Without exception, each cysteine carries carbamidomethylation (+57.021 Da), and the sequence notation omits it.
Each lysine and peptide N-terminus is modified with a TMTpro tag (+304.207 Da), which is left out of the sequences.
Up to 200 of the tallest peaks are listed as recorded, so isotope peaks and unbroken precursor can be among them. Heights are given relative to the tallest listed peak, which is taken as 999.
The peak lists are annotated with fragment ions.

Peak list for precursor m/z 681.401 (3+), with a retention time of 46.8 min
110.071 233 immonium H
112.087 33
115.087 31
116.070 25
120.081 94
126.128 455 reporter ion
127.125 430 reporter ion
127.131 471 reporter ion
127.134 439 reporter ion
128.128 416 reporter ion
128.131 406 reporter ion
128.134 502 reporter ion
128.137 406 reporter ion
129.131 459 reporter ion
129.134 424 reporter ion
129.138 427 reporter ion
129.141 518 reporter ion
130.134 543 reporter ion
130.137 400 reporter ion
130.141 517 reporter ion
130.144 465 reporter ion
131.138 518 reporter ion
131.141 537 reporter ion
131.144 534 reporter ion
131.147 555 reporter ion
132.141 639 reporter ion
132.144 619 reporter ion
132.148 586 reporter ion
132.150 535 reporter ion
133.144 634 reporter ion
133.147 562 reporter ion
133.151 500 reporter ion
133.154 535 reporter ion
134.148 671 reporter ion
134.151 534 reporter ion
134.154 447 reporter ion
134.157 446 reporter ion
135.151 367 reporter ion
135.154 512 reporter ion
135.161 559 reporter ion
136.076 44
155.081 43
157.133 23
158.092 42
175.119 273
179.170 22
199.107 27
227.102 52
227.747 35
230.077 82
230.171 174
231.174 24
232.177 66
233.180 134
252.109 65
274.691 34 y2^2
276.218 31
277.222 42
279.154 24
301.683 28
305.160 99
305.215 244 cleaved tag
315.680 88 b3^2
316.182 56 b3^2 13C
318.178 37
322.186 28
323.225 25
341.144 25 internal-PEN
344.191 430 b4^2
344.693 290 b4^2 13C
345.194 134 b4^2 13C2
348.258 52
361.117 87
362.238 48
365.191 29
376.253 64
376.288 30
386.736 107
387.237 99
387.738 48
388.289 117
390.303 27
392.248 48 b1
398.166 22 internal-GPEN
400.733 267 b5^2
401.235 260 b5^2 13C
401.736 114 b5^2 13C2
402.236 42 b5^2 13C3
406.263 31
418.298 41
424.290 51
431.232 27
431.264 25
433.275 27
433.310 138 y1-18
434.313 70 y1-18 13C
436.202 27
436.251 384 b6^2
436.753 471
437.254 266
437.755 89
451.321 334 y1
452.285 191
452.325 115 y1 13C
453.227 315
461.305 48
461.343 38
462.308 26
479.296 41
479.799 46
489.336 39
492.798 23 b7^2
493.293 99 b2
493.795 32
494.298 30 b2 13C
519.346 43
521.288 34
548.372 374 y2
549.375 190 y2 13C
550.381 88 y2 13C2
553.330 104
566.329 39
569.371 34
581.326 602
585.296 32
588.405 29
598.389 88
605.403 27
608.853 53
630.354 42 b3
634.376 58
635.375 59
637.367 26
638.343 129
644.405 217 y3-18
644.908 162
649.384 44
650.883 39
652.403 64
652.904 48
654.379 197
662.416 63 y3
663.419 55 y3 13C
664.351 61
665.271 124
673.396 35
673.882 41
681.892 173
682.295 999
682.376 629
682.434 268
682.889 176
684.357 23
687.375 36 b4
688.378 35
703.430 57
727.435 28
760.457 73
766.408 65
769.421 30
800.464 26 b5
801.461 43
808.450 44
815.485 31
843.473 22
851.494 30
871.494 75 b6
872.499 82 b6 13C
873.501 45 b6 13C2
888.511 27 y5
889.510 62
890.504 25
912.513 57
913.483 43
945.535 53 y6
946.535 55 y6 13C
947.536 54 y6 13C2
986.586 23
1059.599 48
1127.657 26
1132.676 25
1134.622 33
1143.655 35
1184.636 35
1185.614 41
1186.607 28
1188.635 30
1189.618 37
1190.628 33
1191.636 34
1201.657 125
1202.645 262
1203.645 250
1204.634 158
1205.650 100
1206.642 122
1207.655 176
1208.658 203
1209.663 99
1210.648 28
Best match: STHGLAILGPENPK
Confidence in the match: 0.99
Modifications: only the fixed ones
Monoisotopic mass: 2041.1817 Da
Matched intensity: 67%
Backbone bonds with an ion: 12 of 13
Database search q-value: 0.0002
Species: Homo sapiens

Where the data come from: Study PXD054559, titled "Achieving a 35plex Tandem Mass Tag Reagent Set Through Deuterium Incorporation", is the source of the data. This one is from Homo sapiens. Recorded for this sample: material: cells. Enzyme: trypsin. Fragmentation technique: HCD.